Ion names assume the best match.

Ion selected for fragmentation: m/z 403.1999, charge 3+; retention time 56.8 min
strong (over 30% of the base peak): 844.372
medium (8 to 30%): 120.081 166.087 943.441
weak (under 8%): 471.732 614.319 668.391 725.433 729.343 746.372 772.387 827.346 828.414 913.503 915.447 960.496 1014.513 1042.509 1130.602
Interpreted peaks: 166.087 [y1]; 614.319 [b4]; 729.343 [b5]; 844.372 [b6]; 943.441 [b7]; 1042.509 [b8]; 827.346 [b6-NH3]; 915.447 [a7]; 1014.513 [a8]; 120.081 [imm. F]
Possible identities:
  RRWDDDVVF (prob. 99%)
PTMs: none
Monoisotopic mass: 1206.5782 Da
Explained intensity: 89%
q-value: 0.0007
From protein: Spliceosome-associated protein CWC15 homolog (CWC15, Q9P013)
Taxon: Homo sapiens
Observed mass: 1206.578 Da

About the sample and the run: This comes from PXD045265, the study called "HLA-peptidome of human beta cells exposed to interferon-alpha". This sample is of Homo sapiens origin. Conditions of this sample: strain: ECN90 beta-cell line; material: pancreatic beta cells; treatment: interferon-alpha; fraction: odd HPLC fractions pool. There was no protease digestion in this experiment. Mass spectrometer: Q Exactive HF.